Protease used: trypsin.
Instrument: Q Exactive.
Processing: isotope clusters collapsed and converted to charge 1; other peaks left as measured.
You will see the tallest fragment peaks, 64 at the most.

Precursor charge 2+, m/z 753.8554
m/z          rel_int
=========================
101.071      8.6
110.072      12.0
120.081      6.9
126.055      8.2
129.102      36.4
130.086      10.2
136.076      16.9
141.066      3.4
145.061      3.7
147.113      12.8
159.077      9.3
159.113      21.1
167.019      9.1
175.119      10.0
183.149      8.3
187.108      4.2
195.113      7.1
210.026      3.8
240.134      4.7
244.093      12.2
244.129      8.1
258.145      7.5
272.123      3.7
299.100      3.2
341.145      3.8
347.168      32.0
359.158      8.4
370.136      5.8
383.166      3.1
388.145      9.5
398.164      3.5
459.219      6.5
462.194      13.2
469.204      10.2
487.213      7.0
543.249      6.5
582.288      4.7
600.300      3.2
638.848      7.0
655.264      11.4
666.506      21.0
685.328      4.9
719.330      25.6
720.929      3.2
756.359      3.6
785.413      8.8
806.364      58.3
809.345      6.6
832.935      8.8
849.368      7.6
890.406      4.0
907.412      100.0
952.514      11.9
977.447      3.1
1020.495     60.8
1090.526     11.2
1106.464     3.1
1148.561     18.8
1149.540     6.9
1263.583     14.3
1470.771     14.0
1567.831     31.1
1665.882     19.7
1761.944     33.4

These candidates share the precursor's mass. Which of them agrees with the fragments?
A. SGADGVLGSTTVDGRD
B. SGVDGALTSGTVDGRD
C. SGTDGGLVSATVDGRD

Final answer: B, SGVDGALTSGTVDGRD.

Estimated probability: 99%
Annotated peaks: int. GT-H2O (141.066) | b2 (145.061) | int. GT (159.077) | int. GTV-H2O (240.134) | int. DGA (244.093) | b3 (244.129) | int. GTV (258.145) | int. GVD (272.123) | b4-H2O (341.145) | y3 (347.168) | b4 (359.158) | b5-H2O (398.164) | a6 (459.219) | y4 (462.194) | b6-H2O (469.204) | b6 (487.213) | y5-H2O (543.249) | b7-H2O (582.288) | b7 (600.300) | y7 (719.330) | y8 (806.364) | y9 (907.412) | y10 (1020.495) | y12 (1148.561) | y13 (1263.583)